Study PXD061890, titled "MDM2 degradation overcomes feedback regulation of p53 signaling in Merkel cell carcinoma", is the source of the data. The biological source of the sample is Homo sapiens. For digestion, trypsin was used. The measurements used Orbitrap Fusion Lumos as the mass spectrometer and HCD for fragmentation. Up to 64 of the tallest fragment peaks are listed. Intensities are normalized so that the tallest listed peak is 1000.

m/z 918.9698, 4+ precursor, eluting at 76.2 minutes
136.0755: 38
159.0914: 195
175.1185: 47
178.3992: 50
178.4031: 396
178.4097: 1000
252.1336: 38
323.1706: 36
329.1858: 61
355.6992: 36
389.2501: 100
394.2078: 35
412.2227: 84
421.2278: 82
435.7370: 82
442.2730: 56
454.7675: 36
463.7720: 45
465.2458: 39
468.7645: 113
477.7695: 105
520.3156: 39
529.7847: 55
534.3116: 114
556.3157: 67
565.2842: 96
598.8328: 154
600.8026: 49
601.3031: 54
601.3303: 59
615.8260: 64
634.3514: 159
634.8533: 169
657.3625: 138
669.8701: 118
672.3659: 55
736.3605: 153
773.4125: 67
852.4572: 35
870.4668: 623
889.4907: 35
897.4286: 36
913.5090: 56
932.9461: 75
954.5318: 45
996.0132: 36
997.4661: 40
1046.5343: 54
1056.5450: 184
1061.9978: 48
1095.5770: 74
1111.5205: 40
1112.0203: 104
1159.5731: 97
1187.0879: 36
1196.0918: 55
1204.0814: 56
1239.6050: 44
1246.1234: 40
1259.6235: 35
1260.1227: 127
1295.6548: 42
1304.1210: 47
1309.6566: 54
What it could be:
1) (+304.21)-HNTPSLLEAALTQEASTPDSQVWPTAPDITR plus a sodium ion in place of a proton (+21.982 Da), site not determined (90%)
Observed mass: 3671.850 Da
Assignments:
136.0755: 38 = ?
159.0914: 195 = Imm-W
175.1185: 47 = y1
178.3992: 50 = ?
178.4031: 396 = ?
178.4097: 1000 = ?
252.1336: 38 = ?
323.1706: 36 = ?
329.1858: 61 = b3++
355.6992: 36 = ?
389.2501: 100 = y3
394.2078: 35 = ?
412.2227: 84 = b5-H2O++
421.2278: 82 = b5++
435.7370: 82 = y8++
442.2730: 56 = b1
454.7675: 36 = ?
463.7720: 45 = ?
465.2458: 39 = ?
468.7645: 113 = b6-H2O++
477.7695: 105 = b6++
520.3156: 39 = ?
529.7847: 55 = ?
534.3116: 114 = b7++
556.3157: 67 = b2
565.2842: 96 = ?
598.8328: 154 = b8++
600.8026: 49 = ?
601.3031: 54 = ?
601.3303: 59 = y5
615.8260: 64 = ?
634.3514: 159 = b9++
634.8533: 169 = b9++ isotope
657.3625: 138 = b3
669.8701: 118 = b10++
672.3659: 55 = y6
736.3605: 153 = ?
773.4125: 67 = y7
852.4572: 35 = y8-H2O
870.4668: 623 = y8
889.4907: 35 = ?
897.4286: 36 = ?
913.5090: 56 = ?
932.9461: 75 = ?
954.5318: 45 = b6
996.0132: 36 = ?
997.4661: 40 = ?
1046.5343: 54 = ?
1056.5450: 184 = y9
1061.9978: 48 = ?
1095.5770: 74 = ?
1111.5205: 40 = y20++
1112.0203: 104 = y20++ isotope
1159.5731: 97 = ?
1187.0879: 36 = b20-NH3++
1196.0918: 55 = ?
1204.0814: 56 = ?
1239.6050: 44 = ?
1246.1234: 40 = ?
1259.6235: 35 = b21++
1260.1227: 127 = ?
1295.6548: 42 = ?
1304.1210: 47 = ?
1309.6566: 54 = ?